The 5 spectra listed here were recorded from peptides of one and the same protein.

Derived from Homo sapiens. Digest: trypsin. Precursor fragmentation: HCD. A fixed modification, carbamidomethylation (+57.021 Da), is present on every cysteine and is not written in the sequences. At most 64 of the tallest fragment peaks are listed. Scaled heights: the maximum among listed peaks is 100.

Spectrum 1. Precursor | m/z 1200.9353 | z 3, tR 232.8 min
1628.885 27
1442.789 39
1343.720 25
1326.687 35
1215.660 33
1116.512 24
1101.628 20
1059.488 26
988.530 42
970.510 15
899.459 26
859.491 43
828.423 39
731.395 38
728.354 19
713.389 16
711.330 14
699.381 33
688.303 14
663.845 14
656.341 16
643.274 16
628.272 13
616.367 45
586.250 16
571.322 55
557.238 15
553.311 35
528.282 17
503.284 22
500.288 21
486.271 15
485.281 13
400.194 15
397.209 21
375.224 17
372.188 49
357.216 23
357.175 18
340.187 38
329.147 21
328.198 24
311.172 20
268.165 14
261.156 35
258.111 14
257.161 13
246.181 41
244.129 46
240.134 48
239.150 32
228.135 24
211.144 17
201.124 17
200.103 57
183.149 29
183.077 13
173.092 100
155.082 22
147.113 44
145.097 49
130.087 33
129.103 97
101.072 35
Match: TAAQKAQEACGPLEMDSALSVVQNLEKDLQEVK (confidence 0.99)
Assignments:
b2: 173.092
y1-18: 129.103
int AQ: 200.103
b6: 571.322
a2: 145.097
b4: 372.188
b3: 244.129
y5: 616.367
y1: 147.113
y7: 859.491
y8: 988.530
y2: 246.181
y12: 1442.789
b8: 828.423
y6: 731.395
int PLE: 340.187
b6-18: 553.311
y11-17: 1326.687
imm Q: 101.072
y10: 1215.660
b7: 699.381
y1-17: 130.087
int PL-28: 183.149
y14: 1628.885
b10: 1059.488
b9: 899.459
y11: 1343.720
int AQK: 328.198
b11: 1116.512
int VQ: 228.135
y3-18: 357.216
y4: 503.284
b2-18: 155.082
b5: 500.288
int GPLE: 397.209
int AQE: 329.147
b14^2+: 728.354
int NLE: 357.175
int PL: 211.144
y3: 375.224
int LS: 201.124
y6-18: 713.389
y11-17^2+: 663.845
int GPL: 268.165
int QE: 258.111
int QK: 257.161

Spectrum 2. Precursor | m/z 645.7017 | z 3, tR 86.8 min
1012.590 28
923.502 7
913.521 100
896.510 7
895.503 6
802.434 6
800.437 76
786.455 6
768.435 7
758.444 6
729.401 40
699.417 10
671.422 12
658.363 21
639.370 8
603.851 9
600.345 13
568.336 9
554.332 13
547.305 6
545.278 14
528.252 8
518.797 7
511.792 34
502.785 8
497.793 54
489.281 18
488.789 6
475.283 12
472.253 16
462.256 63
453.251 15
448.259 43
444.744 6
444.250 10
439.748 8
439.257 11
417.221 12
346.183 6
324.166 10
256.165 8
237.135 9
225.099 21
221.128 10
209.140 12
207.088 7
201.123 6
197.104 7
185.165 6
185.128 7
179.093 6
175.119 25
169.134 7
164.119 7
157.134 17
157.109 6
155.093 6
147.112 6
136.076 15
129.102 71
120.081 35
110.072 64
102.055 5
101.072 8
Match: RVSEKVSHVLAALQAGNR (confidence 0.99)
Assignments:
y9: 913.521
y8: 800.437
imm H: 110.072
b8^2+: 462.256
y7: 729.401
b2-17^2+: 120.081
b9^2+: 511.792
y10: 1012.590
y1: 175.119
y6: 658.363
int SH: 225.099
int LA-28: 157.134
b4: 472.253
b8-18^2+: 453.251
y5: 545.278
b5: 600.345
int HV-28: 209.140
a6: 671.422
y4: 417.221
b6: 699.417
int VSH: 324.166
int HV: 237.135
b10^2+: 568.336
b11^2+: 603.851
imm Q: 101.072
int LAA: 256.165
y5-17: 528.252
b12^2+: 639.370
b9-18^2+: 502.785
int SH-28: 197.104
int LA: 185.128
b8: 923.502
b7-18: 768.435
int SH-18: 207.088
y1-18: 157.109
b7: 786.455
y3: 346.183
imm E: 102.055

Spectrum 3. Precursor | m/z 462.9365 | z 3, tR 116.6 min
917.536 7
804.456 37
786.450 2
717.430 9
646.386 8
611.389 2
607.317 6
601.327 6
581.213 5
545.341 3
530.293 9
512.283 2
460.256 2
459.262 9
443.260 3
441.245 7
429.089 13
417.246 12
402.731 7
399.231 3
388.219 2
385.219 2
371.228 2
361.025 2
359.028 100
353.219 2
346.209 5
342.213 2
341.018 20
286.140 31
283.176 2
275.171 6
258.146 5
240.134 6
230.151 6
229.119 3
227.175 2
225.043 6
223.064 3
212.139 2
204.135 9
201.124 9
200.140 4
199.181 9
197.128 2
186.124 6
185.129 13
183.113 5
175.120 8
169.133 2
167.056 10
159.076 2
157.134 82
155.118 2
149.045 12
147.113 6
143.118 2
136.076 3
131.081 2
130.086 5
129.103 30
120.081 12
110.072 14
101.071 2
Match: ALGDLISATKAAAGK (confidence 0.99)
Assignments:
a2: 157.134
y9: 804.456
int LGD: 286.140
y1-18: 129.103
b2: 185.129
y5: 417.246
y8: 717.430
y2: 204.135
y7: 646.386
y10: 917.536
y9^2+: 402.731
y1: 147.113
y2-18: 186.124
y3: 275.171
y3-17: 258.146
y1-17: 130.086
y4: 346.209
y6: 545.341
int SATK: 388.219
int KAAA: 342.213
y9-18: 786.450

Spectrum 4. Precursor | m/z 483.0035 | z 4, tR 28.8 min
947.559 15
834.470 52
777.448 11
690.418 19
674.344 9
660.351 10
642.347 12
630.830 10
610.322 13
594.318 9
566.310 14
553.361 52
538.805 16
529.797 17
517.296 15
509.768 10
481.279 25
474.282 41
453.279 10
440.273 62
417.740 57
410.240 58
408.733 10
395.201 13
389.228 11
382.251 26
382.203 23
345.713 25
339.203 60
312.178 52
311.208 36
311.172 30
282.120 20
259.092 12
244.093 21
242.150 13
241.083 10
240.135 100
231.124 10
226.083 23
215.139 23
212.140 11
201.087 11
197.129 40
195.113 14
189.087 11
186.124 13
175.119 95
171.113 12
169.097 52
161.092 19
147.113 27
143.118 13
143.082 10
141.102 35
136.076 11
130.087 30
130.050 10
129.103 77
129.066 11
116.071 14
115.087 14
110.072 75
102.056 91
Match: PAAVAAENEEIGSHIKHR (confidence 0.99)
Assignments:
b3: 240.135
y1: 175.119
imm E: 102.056
imm H: 110.072
y3: 440.273
b4: 339.203
b5: 410.240
y7^2+: 417.740
y4: 553.361
y2: 312.178
y7: 834.470
b2: 169.097
y8^2+: 474.282
a4: 311.208
a2: 141.102
y5^2+: 345.713
b6: 481.279
int EN-18: 226.083
int EN: 244.093
int GSH: 282.120
y5: 690.418
y9-18^2+: 529.797
y9^2+: 538.805
y8: 947.559
int AA-28: 115.087
int AAV: 242.150
b7: 610.322
int AV-28: 143.118
int EE: 259.092
int AV: 171.113
int AE: 201.087
a3: 212.140
y6: 777.448
y6^2+: 389.228
y11^2+: 660.351
int AA: 143.082
int EE-18: 241.083
y7-18^2+: 408.733
y10-18^2+: 594.318

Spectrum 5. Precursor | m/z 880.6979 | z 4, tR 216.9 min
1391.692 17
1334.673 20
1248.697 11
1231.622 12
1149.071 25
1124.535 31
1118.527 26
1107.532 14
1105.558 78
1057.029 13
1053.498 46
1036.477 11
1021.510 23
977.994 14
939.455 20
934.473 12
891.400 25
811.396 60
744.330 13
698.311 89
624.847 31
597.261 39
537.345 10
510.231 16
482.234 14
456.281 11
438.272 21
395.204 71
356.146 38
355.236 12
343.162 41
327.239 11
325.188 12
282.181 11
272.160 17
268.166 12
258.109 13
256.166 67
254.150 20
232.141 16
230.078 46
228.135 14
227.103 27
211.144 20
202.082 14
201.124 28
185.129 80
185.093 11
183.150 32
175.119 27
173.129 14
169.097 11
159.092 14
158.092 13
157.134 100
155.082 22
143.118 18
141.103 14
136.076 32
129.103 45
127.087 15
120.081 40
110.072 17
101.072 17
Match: AIAVTVQEMVTKSNTSPEELGPLANQLTSDYGR (confidence 0.99)
Assignments:
a2: 157.134
y6: 698.311
b2: 185.129
y3: 395.204
b3: 256.166
y7: 811.396
y9: 1053.498
y5: 597.261
int PEE: 356.146
int PL-28: 183.150
imm Y: 136.076
y10: 1124.535
int VT: 201.124
int PE: 227.103
y1: 175.119
int GP: 155.082
b5-18: 438.272
y12: 1334.673
int AVT-18: 254.150
y8: 939.455
int PL: 211.144
imm Q: 101.072
int AVT: 272.160
y13: 1391.692
y2: 232.141
y4: 510.231
int GP-28: 127.087
int SN: 202.082
int VT-28: 173.129
int VQ: 228.135
int QE: 258.109
y1-17: 158.092
int LGP: 268.166
b4: 355.236
int PLA: 282.181
a4: 327.239
int SP: 185.093
y9-17: 1036.477
b5: 456.281
b6-18: 537.345

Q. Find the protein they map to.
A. Talin-1 (TLN1, Q9Y490).